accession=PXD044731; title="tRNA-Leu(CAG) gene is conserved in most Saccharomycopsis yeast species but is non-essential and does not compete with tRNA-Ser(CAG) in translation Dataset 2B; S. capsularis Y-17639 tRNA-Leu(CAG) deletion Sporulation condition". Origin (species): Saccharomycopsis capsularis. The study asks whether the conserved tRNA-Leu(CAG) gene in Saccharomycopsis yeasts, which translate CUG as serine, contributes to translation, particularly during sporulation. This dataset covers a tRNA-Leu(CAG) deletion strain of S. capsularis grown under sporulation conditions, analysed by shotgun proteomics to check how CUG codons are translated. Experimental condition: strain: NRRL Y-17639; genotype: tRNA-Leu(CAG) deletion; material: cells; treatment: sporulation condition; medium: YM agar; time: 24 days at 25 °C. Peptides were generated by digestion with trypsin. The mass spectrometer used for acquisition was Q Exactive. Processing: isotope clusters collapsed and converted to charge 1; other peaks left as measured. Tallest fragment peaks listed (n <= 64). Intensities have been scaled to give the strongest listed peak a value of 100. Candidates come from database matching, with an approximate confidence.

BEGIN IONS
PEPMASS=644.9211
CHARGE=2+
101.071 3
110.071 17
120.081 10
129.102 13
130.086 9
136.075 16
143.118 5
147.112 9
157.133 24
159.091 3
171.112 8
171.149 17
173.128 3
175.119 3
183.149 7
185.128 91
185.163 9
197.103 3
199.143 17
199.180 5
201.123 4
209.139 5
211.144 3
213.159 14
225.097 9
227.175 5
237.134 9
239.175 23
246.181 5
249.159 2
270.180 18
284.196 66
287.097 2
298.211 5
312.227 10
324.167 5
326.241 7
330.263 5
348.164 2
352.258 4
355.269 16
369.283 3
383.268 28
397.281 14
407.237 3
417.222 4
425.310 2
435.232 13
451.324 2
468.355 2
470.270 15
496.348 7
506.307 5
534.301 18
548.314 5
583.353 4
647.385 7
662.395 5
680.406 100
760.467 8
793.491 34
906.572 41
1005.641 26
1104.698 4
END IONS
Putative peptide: IAVVILPLSHVK [99%]
PTMs: none
Molecular formula: C62H109N15O14
Theoretical neutral mass: 1287.8278 Da
Matched intensity: 84%
Bonds covered: 9 of 11
From protein: Dck1 protein (DASC09_011730, A0AAV5QGG1)
Location: 82-93
Measured neutral mass: 1287.828 Da
Residues the ladder does not order: I1-A2, S9-H10
What each peak is: {"147.112": "y1", "246.181": "y2", "470.270": "y4", "583.353": "y5", "680.406": "y6", "793.491": "y7", "906.572": "y8", "1005.641": "y9", "185.128": "b2", "284.196": "b3", "383.268": "b4", "496.348": "b5", "129.102": "y1-H2O", "130.086": "y1-NH3", "662.395": "y6-H2O", "157.133": "a2", "355.269": "a4", "468.355": "a5", "143.118": "internal-AV-CO", "171.112": "internal-AV", "171.149": "internal-VV-CO", "173.128": "internal-LS-CO", "183.149": "internal-LP-CO", "185.163": "internal-VI-CO", "197.103": "internal-SH-CO", "199.143": "internal-VV", "199.180": "internal-IL-CO", "201.123": "internal-LS", "209.139": "internal-HV-CO", "211.144": "internal-LP", "213.159": "internal-VI", "225.097": "internal-SH", "227.175": "internal-IL", "237.134": "internal-HV", "270.180": "internal-AVV", "312.227": "internal-VVI", "324.167": "internal-SHV", "326.241": "internal-VIL", "425.310": "internal-VVIL", "435.232": "internal-PLSH", "534.301": "internal-PLSHV", "110.071": "immonium H"}